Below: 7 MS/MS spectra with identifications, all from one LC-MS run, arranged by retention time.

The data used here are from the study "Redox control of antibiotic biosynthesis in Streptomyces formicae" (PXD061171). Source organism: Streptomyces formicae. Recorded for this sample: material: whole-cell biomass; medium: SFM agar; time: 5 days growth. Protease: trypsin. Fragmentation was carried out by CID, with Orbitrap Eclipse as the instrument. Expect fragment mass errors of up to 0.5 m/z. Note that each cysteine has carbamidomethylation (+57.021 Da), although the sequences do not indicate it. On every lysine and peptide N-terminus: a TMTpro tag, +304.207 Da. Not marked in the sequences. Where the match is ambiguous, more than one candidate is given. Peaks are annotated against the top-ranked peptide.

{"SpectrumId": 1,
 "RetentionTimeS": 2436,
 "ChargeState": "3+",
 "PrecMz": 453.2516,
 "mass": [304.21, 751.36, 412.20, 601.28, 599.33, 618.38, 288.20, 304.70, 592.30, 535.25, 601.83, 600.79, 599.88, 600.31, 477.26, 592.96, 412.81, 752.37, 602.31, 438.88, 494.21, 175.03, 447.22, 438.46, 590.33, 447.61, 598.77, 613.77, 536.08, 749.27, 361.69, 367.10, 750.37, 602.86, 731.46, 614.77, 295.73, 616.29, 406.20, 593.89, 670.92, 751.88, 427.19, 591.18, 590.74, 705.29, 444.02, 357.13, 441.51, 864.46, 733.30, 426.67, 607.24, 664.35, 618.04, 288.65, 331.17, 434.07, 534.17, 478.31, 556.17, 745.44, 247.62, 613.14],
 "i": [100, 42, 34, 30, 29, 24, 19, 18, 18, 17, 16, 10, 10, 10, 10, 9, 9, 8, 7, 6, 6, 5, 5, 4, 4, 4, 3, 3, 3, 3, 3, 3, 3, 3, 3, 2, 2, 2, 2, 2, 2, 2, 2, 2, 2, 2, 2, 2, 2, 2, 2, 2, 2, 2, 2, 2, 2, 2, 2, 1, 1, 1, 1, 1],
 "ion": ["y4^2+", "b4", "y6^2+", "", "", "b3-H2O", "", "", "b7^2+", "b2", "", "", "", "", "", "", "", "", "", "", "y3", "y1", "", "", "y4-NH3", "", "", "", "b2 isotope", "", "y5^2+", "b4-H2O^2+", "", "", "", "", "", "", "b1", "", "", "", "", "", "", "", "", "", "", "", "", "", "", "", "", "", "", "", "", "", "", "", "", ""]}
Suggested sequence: TETDIYRR
Confidence: 0.99

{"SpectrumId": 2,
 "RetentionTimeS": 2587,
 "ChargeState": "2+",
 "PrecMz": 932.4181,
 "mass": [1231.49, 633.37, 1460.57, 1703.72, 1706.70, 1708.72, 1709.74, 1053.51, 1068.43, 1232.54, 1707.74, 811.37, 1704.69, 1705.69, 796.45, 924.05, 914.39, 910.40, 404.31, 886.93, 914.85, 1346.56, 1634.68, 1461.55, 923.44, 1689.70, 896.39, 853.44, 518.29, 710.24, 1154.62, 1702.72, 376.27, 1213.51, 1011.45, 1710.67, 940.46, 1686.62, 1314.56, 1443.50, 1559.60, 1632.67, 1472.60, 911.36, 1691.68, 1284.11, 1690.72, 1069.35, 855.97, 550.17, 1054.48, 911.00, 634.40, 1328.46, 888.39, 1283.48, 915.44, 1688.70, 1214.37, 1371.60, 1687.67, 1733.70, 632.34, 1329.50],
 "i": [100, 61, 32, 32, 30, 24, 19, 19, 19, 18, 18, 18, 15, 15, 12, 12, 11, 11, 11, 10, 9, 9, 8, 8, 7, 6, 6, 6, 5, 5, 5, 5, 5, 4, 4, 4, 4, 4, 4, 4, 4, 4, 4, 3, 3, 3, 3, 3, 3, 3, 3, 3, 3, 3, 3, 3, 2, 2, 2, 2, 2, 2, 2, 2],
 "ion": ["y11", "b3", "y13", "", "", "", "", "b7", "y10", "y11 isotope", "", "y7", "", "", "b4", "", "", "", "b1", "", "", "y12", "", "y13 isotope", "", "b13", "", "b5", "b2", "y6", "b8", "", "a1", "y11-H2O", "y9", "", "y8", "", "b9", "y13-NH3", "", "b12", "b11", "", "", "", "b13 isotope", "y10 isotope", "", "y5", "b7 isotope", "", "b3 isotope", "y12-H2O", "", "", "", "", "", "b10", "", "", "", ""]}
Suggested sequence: VNDYGAETCGTCGR
Confidence: 0.99

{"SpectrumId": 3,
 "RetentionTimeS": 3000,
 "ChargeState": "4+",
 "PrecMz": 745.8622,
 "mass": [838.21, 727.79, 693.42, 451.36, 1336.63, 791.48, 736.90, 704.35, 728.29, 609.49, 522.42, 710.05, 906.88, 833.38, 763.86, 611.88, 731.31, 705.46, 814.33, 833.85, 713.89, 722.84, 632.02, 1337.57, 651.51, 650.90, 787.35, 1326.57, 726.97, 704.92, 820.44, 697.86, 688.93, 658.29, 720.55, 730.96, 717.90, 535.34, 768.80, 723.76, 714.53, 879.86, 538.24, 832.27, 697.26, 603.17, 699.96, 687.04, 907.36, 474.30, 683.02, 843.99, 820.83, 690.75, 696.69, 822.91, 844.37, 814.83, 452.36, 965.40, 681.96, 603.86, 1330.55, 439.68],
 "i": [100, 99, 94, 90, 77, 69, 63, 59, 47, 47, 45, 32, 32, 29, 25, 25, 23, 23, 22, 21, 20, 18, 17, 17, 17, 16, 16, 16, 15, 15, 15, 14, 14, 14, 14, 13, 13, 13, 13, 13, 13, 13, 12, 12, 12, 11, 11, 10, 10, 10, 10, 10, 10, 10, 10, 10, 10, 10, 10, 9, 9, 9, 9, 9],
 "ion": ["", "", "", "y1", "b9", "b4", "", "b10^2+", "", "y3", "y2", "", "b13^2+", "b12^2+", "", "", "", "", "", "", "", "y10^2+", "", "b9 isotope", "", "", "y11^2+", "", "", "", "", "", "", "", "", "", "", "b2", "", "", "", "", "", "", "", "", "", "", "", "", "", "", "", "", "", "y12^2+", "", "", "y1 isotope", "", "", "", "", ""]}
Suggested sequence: TEQQSSQENAEEFSQSQESAK
Confidence: 0.99

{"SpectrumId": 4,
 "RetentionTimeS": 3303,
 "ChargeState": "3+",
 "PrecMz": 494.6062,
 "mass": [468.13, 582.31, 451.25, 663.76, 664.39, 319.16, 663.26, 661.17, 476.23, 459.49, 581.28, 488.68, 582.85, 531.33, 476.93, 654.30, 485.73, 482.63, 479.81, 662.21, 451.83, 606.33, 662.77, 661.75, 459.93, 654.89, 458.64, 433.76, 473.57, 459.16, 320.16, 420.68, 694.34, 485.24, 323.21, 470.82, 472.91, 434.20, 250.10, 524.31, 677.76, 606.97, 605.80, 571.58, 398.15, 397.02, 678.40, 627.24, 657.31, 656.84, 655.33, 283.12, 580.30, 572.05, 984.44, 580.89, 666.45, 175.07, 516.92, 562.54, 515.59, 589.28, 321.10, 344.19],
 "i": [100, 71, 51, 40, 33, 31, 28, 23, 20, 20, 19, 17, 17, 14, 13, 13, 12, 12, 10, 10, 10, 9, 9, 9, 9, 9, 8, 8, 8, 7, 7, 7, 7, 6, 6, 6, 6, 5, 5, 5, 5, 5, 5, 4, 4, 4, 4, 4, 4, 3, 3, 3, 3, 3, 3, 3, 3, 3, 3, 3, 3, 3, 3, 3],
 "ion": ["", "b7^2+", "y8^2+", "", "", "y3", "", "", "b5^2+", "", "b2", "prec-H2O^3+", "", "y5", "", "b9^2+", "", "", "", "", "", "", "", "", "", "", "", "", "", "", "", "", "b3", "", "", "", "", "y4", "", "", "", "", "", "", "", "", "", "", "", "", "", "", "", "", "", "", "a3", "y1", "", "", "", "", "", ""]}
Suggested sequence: FEITRPDGSR
Confidence: 0.99

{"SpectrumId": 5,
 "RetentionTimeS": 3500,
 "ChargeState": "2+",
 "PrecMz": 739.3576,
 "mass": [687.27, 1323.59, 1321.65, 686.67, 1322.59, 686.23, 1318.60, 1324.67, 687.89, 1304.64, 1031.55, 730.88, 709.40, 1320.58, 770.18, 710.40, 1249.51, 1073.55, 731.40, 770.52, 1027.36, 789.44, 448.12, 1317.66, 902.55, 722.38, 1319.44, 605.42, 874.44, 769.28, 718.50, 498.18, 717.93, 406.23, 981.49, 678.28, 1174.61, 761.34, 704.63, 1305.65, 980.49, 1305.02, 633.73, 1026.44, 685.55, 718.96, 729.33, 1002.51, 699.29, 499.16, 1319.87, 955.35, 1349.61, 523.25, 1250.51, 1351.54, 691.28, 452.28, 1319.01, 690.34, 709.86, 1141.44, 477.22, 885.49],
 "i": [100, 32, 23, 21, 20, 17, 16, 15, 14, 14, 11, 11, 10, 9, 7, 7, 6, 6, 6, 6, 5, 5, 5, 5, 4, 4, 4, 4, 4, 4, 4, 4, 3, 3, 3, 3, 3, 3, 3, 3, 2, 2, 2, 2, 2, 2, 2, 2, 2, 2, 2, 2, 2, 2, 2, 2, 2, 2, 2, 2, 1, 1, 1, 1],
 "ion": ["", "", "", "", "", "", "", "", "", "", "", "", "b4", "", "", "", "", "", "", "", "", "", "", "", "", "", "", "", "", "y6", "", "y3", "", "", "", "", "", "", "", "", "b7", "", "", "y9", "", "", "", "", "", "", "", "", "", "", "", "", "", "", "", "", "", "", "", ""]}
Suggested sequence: FAADAAECYR
Confidence: 0.90

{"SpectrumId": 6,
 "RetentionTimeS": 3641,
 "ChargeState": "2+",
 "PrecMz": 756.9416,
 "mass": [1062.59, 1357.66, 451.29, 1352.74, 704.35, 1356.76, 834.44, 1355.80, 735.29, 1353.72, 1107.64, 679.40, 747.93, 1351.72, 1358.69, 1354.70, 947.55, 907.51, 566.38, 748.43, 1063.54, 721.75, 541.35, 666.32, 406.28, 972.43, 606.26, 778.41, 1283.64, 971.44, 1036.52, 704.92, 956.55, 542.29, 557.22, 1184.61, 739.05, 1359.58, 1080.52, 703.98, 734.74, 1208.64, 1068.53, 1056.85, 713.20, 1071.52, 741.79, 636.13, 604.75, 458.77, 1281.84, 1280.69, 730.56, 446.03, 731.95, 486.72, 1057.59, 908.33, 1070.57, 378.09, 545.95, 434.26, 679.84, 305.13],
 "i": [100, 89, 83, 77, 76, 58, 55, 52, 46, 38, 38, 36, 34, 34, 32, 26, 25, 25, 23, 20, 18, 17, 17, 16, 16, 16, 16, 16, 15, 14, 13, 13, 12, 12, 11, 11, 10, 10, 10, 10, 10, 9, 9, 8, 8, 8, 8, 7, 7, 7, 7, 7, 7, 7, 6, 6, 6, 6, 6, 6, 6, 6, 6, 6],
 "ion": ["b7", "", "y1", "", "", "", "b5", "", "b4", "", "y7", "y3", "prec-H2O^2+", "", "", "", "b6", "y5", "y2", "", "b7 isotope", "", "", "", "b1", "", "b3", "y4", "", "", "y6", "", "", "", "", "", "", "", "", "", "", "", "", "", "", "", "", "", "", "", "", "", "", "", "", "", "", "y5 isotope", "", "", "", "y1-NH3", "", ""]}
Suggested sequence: TAEEVLDK
Confidence: 0.99

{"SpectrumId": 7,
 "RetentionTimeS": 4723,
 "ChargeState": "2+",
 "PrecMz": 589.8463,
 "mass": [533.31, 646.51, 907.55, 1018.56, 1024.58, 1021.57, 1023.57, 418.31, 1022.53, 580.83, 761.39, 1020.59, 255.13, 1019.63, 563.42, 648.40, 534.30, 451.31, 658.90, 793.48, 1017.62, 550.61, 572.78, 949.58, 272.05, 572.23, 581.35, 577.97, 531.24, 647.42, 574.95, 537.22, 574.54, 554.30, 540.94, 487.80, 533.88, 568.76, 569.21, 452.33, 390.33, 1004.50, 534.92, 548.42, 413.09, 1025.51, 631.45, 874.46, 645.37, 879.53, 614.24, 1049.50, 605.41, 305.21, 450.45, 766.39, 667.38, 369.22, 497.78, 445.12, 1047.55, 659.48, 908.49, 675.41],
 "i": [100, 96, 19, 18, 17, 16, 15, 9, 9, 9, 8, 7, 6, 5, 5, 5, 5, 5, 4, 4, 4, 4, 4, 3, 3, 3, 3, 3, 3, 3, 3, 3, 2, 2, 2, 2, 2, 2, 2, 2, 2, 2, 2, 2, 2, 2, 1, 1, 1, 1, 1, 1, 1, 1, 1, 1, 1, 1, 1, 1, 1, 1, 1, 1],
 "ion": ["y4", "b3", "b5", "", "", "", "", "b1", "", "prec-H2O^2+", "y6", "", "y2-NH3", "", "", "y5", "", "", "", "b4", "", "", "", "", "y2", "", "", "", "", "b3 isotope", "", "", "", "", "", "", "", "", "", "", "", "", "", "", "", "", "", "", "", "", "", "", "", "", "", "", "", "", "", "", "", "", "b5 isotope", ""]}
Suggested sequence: LLDFNPR
Confidence: 0.90
Not ruled out: LIDFNPR, 0.05